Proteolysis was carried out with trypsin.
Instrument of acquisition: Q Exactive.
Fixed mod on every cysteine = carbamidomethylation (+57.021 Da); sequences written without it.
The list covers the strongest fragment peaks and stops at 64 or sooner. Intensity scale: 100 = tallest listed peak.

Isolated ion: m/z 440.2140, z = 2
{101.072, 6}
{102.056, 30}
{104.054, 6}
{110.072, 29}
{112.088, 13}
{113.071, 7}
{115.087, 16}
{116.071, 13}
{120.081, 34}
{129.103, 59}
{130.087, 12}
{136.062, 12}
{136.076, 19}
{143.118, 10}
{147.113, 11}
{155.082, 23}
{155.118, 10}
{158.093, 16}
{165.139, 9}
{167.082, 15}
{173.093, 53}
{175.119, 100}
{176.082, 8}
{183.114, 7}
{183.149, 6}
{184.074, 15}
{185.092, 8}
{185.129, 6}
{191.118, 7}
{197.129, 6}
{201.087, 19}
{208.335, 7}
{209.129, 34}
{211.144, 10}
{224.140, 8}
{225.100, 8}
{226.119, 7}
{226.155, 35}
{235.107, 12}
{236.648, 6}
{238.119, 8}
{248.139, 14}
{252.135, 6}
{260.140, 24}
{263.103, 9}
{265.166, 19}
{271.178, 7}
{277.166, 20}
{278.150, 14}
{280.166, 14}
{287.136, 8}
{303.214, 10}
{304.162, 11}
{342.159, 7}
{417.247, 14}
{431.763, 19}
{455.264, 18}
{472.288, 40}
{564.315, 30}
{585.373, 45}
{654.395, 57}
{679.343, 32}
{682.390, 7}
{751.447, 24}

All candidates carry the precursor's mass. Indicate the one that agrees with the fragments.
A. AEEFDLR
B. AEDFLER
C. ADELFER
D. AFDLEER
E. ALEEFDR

Chosen: B (AEDFLER).

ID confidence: near certain, 99%
Fragment assignments: 102.056 = E immonium, 112.088 = R-NH3 immonium, 120.081 = F immonium, 158.093 = y1-NH3, 173.093 = a2, 175.119 = y1, 201.087 = b2, 287.136 = y2-NH3, 304.162 = y2, 417.247 = y3, 564.315 = y4, 679.343 = y5